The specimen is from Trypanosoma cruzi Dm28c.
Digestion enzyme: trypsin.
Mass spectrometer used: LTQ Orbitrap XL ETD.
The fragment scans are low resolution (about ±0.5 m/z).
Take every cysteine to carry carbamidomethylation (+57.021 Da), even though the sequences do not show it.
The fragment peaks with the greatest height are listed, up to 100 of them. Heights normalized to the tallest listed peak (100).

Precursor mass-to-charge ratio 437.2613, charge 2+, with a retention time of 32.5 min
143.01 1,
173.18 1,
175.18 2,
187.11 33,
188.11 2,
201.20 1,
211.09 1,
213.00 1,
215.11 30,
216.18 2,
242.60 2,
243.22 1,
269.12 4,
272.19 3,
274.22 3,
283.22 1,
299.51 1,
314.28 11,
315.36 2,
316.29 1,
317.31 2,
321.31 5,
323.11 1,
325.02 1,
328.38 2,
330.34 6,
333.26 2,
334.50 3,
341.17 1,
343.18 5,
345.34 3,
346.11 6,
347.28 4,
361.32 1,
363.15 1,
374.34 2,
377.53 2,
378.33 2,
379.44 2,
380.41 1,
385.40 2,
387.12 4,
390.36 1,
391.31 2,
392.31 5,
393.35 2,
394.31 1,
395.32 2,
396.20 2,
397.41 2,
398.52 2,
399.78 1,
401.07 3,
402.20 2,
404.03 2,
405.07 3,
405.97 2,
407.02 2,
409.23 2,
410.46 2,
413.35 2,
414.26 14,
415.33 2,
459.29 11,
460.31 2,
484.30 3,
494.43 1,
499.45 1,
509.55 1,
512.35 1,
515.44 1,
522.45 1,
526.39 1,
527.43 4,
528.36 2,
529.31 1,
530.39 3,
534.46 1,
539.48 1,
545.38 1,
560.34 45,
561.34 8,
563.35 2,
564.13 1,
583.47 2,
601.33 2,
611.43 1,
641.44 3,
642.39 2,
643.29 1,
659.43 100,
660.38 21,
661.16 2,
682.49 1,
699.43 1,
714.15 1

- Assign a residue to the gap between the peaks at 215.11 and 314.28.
  They sit 99.17 apart, and that matches valine (V) (residue mass 99.07).

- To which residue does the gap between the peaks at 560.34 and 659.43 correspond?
  The peaks are 99.09 apart, matching valine (V) with residue mass 99.07.

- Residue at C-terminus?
  R, arginine.

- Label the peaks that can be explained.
  y2 +VR: 274.22
y3 +A: 345.34
y4 +N: 459.29
y5 +T: 560.34
y6 +V: 659.43
b2 +TL: 215.11
b3 +V: 314.28
y6-H2O: 641.44
a2: 187.11
y4 iso1: 460.31
y5 iso1: 561.34
y6 iso1: 660.38

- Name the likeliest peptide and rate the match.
  TLVTNAVR [near certain, 99%]